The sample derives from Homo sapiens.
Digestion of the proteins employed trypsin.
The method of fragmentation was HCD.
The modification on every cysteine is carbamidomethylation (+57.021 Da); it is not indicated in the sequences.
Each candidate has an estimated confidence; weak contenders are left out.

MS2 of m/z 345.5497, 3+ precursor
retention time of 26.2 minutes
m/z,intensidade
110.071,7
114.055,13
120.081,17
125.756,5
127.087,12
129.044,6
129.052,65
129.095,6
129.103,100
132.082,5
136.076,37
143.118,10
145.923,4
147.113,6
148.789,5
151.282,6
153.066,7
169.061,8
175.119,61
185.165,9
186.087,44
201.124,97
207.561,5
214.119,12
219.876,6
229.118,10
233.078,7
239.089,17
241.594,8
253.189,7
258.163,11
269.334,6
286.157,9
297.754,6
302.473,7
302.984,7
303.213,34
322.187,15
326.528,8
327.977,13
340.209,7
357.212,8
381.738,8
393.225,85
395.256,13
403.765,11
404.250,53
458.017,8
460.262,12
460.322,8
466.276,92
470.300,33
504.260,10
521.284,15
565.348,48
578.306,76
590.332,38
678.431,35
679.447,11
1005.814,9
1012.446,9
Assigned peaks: Imm-Y at 136.076, y_1 at 175.119, a_2 at 201.124, b_2 at 229.118, y_2 at 303.213, b_3 at 357.212, y_6-NH3 2+ at 395.256, y_6 2+ at 403.765, y_3 at 466.276, b_4 at 470.300, y_4 at 565.348, y_5 at 678.431
Peptide candidates:
1) DLKIVYKR	0.99
PTMs: none
Calculated monoisotopic mass: 1033.6284 Da
Error: -1.1 ppm
Backbone bonds with an ion: 6 of 7
Species: Homo sapiens
Neutral mass: 1033.627 Da
Order not shown by the fragments: D1-L2